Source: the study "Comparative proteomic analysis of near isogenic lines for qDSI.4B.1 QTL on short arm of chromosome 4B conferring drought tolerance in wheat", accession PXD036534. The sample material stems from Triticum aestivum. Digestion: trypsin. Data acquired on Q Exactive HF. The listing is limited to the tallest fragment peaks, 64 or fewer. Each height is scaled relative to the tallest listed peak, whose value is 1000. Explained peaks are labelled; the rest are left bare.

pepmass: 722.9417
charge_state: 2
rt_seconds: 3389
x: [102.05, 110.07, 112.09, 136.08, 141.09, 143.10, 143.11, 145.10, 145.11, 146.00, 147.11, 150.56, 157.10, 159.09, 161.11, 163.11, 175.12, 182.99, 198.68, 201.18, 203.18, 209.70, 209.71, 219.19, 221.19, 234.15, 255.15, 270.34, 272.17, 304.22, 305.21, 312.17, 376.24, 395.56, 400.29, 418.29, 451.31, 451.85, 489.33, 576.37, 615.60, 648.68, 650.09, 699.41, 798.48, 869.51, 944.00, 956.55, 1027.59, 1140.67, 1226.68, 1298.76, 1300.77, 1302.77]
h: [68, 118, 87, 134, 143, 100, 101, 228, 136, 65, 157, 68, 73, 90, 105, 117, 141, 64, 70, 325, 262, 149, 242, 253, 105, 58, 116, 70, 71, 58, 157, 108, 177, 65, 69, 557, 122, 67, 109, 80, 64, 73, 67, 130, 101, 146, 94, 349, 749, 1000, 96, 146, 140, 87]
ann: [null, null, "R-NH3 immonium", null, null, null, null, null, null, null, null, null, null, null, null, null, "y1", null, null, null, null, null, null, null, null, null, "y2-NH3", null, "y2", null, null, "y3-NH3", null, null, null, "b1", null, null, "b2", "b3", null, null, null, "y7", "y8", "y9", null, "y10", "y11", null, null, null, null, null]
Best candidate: (+304.21)-LASAVGVTLGPR
ID confidence: 99%
PTMs: an iTRAQ 8-plex tag on the N-terminus; Calculated monoisotopic mass: 1443.8716 Da; Precursor mass error: -1.9 ppm; Explained intensity: 32%; Bond coverage: 7 of 11; Taxon: Triticum aestivum; Precursor neutral mass: 1443.869 Da